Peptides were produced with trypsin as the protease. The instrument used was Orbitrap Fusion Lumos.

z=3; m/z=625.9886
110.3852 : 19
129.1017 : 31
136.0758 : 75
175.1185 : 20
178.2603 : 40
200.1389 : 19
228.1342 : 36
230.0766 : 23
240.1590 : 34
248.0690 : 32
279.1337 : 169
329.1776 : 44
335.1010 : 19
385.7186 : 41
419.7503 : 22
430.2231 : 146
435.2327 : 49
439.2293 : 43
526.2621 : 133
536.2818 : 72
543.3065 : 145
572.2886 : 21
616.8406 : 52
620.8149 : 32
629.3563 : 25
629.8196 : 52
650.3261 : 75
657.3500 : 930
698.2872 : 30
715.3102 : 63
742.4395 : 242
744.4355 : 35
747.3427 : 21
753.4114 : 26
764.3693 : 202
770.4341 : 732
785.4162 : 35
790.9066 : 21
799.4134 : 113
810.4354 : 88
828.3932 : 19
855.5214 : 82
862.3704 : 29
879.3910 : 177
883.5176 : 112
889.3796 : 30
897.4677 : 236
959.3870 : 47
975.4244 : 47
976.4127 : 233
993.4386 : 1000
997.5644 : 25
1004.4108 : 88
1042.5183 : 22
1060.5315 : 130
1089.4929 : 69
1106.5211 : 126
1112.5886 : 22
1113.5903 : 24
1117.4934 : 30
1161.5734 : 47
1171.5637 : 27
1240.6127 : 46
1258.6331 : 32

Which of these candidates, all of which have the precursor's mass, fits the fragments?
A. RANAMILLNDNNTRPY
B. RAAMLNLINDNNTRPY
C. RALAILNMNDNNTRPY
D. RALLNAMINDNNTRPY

B, peptide RAAMLNLINDNNTRPY. Count of matched b and y ions: 16 for A, 18 for B, 11 for C and 14 for D.

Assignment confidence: near certain, 99%
Peak annotations:
imm(Y): 136.0758
LN-CO internal: 200.1389
LN internal: 228.1342
ND internal: 230.0766
y2: 279.1337
b6 2+: 329.1776
b7 2+: 385.7186
b4: 430.2231
y3: 435.2327
y4: 536.2818
b5: 543.3065
a6: 629.3563
y5: 650.3261
b6: 657.3500
a7: 742.4395
y6-NH3: 747.3427
b7-NH3: 753.4114
y6: 764.3693
b7: 770.4341
b14-NH3 2+: 790.9066
b14 2+: 799.4134
a8: 855.5214
y7-NH3: 862.3704
y7: 879.3910
b8: 883.5176
y8-H2O: 975.4244
y8-NH3: 976.4127
y8: 993.4386
b9: 997.5644
y9-NH3: 1089.4929
y9: 1106.5211
b10: 1112.5886
b10 isotope: 1113.5903